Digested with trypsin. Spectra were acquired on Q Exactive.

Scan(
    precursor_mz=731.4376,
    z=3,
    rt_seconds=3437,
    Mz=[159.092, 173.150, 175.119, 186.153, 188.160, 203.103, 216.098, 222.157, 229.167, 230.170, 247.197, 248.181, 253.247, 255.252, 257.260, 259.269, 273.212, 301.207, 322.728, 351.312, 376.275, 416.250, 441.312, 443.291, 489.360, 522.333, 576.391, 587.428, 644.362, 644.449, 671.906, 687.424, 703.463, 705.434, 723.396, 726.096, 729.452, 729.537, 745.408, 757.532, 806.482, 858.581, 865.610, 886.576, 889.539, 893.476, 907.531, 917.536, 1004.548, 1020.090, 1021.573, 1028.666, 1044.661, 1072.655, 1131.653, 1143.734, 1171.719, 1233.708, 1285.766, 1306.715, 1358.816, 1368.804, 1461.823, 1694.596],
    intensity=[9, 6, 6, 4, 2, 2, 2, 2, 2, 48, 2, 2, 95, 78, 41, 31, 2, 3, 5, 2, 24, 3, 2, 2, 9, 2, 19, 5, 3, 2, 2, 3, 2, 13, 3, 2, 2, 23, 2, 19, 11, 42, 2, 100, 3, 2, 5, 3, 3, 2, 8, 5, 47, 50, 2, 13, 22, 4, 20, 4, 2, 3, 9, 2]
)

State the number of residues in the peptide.
Residues: 13.

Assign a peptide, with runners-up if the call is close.
[TMT6plex]-K[TMT6plex]GLEWVNTTESLK[TMT6plex]
Posterior probability: 99%

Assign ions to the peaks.
y1 = 376.275, y2 = 489.360, y3 = 576.391, y4 = 705.434, y5 = 806.482, y6 = 907.531, y7 = 1021.573, y9 = 1306.715, b1 = 587.428, b2 = 644.449, b2(2+) = 322.728, b3 = 757.532, b4 = 886.576, b5 = 1072.655, b6 = 1171.719, b7 = 1285.766, y4-H2O = 687.424, y7-NH3 = 1004.548, b8-H2O = 1368.804, a3 = 729.537, a4 = 858.581, a5 = 1044.661, a6 = 1143.734, int. TT = 203.103, int. NT = 216.098, imm. W = 159.092, cleaved tag = 230.170

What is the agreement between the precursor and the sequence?
That is an error of +4.0 ppm, since the calculated m/z is 731.4346.

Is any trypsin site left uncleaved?
1 (after K1).

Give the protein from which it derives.
Alpha-dioxygenase PIOX (alphaDOX1, Q5GQ66, Pisum sativum), residues 589 to 601 (other genes whose proteins hold it: 4).

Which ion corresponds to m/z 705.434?
That peak, m/z 705.434, is y4: the last 4 residues (ESLK), charge 1+.